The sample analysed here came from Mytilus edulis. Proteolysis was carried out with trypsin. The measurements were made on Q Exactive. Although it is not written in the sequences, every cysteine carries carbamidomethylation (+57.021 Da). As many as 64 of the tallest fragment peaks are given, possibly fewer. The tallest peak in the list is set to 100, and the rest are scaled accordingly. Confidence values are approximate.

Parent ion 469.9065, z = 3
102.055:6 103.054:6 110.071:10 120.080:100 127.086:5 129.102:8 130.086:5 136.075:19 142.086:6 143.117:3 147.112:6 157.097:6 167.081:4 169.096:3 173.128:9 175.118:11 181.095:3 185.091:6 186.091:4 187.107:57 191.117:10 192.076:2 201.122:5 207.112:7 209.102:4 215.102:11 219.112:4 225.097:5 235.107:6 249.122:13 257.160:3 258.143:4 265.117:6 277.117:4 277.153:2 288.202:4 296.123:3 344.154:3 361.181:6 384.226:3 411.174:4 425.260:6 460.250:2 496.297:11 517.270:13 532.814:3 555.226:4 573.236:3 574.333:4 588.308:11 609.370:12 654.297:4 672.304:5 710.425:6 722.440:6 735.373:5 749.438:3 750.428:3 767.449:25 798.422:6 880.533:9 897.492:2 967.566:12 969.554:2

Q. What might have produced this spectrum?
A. FEYAVSHWLQK 0.99

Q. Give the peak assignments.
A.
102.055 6 imm E
103.054 6 ?
110.071 10 imm H
120.080 100 imm F
127.086 5 ?
129.102 8 y1-H2O+
130.086 5 y1-NH3+
136.075 19 imm Y
142.086 6 ?
143.117 3 ?
147.112 6 y1+
157.097 6 ?
167.081 4 ?
169.096 3 ?
173.128 9 ?
175.118 11 ?
181.095 3 ?
185.091 6 ?
186.091 4 ?
187.107 57 ?
191.117 10 ?
192.076 2 ?
201.122 5 ?
207.112 7 ?
209.102 4 ?
215.102 11 ?
219.112 4 ?
225.097 5 ?
235.107 6 ?
249.122 13 a2+
257.160 3 y2-H2O+
258.143 4 y2-NH3+
265.117 6 ?
277.117 4 b2+
277.153 2 ?
288.202 4 ?
296.123 3 ?
344.154 3 ?
361.181 6 ?
384.226 3 ?
411.174 4 int SHW
425.260 6 ?
460.250 2 ?
496.297 11 ?
517.270 13 ?
532.814 3 ?
555.226 4 ?
573.236 3 ?
574.333 4 y4+
588.308 11 ?
609.370 12 ?
654.297 4 ?
672.304 5 ?
710.425 6 ?
722.440 6 ?
735.373 5 ?
749.438 3 ?
750.428 3 ?
767.449 25 ?
798.422 6 y6+
880.533 9 ?
897.492 2 y7+
967.566 12 ?
969.554 2 ?

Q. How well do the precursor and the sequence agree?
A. Error -0.4 ppm vs. calculated m/z 469.9067.

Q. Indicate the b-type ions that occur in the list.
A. b2.

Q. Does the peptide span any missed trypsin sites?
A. Missed sites: 0.